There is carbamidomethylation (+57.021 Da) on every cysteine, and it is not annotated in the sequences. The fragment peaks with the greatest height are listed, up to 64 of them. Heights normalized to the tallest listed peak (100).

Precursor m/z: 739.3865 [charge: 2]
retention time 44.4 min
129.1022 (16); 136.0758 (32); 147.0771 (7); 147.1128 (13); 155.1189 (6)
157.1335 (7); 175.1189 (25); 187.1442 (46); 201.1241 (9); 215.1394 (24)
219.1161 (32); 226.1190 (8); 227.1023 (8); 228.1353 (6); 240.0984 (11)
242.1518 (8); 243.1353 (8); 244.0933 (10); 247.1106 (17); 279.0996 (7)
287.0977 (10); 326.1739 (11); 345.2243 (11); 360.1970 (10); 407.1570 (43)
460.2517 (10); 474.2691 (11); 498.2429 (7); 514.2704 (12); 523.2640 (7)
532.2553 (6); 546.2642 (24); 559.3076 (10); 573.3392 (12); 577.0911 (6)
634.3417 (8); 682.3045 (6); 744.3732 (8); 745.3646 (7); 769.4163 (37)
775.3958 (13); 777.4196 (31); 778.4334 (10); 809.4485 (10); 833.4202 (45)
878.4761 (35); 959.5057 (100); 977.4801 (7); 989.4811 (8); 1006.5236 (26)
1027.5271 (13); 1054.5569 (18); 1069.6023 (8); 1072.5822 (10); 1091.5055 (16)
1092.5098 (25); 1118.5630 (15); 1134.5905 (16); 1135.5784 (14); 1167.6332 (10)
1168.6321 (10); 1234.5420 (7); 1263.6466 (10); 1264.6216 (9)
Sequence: TLEQQTGFVEVAR (very high)
Modified residues: none
Molecular formula: C64H104N18O22
Bonds covered: 9 of 12
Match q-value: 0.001
Neutral mass: 1476.758 Da
Peaks accounted for: 175.1189 [y1], 187.1442 [a2], 215.1394 [b2], 326.1739 [b3-H2O], 345.2243 [y3], 474.2691 [y4], 573.3392 [y5], 777.4196 [y7], 878.4761 [y8], 1006.5236 [y9], 1134.5905 [y10], 1263.6466 [y11]

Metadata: Coral skeleton with tissue was lysed in 5% SDS by brushing and tip sonication, then reduced (DTT), alkylated (CAA) and trypsin-digested on micro S-traps; label-free bottom-up LC-MS/MS on an Orbitrap Fusion Lumos. Sample conditions: organism: Diploria labyrinthiformis; material: coral nubbin (tissue with skeleton). Protein cleavage by trypsin. Measured on Orbitrap Fusion Lumos.